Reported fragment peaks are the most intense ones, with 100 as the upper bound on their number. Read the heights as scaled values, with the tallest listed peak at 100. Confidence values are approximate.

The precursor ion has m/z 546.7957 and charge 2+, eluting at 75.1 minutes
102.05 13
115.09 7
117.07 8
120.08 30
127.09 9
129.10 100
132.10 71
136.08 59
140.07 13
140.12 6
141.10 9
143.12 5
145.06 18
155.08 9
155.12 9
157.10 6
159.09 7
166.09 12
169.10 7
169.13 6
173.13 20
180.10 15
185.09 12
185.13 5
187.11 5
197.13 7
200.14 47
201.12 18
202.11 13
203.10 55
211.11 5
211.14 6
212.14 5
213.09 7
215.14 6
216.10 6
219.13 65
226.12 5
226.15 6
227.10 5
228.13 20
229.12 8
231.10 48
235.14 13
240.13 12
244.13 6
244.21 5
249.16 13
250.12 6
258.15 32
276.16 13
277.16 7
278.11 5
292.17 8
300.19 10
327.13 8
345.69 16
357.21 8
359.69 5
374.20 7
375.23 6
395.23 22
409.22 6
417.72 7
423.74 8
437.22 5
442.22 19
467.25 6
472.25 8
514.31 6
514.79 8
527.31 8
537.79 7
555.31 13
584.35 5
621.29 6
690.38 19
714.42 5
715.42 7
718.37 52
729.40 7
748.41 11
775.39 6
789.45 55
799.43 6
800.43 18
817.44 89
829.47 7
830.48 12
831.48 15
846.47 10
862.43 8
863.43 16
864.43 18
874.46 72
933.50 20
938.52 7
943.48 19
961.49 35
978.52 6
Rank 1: GPMRLYVGSL
Chance of being right: 99%
Could also be: none
Modified residues: none; Mass error: -2.7 ppm; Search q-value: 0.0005; Observed mass: 1091.577 Da; Order not shown by the fragments: G1-P2, M3-R4
Identified fragments: 127.09 a2+ | 132.10 y1+ | 136.08 Imm-Y | 155.08 b2+ | 201.12 y2-H2O+ | 219.13 y2+ | 226.12 internal-VGS-H2O | 244.13 internal-VGS | 258.15 y3-H2O+ | 276.16 y3+ | 357.21 y4-H2O+ | 359.69 b6++ | 375.23 y4+ | 409.22 b7++ | 442.22 b4+ | 472.25 b9-H2O++ | 527.31 a5+ | 537.79 parent-H2O++ | 555.31 b5+ | 690.38 a6+ | 718.37 b6+ | 789.45 a7+ | 799.43 b7-H2O+ | 817.44 b7+ | 846.47 a8+ | 874.46 b8+ | 933.50 a9+ | 938.52 y8+ | 943.48 b9-H2O+ | 961.49 b9+

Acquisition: The sample analysed here came from Homo sapiens. Conditions of this sample: clinical group: metastatic ovarian cancer; extract: HLA class I immunopeptidome. No enzymatic digestion preceded the measurement of these peptides. MS/MS on Orbitrap Eclipse, fragmentation by HCD.